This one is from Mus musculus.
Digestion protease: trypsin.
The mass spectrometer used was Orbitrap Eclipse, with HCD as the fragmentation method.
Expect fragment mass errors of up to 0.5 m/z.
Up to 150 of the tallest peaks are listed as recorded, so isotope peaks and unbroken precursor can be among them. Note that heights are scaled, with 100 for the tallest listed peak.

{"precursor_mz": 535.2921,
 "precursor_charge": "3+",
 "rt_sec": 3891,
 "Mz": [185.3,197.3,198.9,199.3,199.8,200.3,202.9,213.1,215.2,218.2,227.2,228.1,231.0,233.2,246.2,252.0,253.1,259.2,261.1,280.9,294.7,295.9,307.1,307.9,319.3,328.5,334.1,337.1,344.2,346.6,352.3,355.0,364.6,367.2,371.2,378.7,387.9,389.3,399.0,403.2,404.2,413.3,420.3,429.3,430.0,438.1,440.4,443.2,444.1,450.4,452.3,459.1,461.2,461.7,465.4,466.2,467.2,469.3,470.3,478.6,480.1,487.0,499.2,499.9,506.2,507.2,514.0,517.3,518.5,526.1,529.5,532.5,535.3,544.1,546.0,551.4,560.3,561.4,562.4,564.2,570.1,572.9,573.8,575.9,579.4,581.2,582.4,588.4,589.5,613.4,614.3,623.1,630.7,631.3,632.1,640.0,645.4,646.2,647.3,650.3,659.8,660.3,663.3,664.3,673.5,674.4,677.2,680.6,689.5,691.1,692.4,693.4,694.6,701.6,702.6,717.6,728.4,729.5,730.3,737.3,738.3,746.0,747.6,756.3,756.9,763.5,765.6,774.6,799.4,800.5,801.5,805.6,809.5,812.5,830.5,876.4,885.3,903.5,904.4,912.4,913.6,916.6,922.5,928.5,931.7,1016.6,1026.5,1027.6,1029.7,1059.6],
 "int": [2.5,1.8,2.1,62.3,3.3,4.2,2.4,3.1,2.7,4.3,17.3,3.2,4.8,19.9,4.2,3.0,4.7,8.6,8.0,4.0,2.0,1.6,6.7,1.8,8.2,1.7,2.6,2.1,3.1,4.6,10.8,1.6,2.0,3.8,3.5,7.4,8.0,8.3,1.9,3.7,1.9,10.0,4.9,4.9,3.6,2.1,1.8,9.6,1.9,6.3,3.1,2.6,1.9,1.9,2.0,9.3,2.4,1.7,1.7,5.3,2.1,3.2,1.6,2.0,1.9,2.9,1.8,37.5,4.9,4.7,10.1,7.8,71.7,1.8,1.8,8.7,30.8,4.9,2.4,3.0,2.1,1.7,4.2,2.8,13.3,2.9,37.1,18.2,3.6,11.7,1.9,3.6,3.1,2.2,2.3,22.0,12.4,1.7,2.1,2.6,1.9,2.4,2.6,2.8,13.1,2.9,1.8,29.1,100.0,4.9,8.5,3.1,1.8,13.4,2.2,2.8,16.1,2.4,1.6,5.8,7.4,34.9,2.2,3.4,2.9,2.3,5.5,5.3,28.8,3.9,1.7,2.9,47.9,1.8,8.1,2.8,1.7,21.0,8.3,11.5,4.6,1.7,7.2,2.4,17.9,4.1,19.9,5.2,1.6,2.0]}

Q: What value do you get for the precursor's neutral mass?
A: The calculation (m/z − 1.00728) × 3 returns 1602.854 Da.

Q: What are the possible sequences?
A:
  RGAQFLTELAPLC(cam)K - near certain

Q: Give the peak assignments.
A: 387.9 b7++, 413.3 b4+, 420.3 y3+, 466.2 y8++, 517.3 y4+, 518.5 y4+ 13C, 529.5 precursor-H2O+++, 560.3 b5+, 561.4 b5+ 13C, 588.4 y5+, 589.5 y5+ 13C, 645.4 a6+, 673.5 b6+, 674.4 b6+ 13C, 701.6 y6+, 702.6 y6+ 13C, 774.6 b7+, 830.5 y7+, 903.5 b8+, 904.4 b8+ 13C, 931.7 y8+, 1016.6 b9+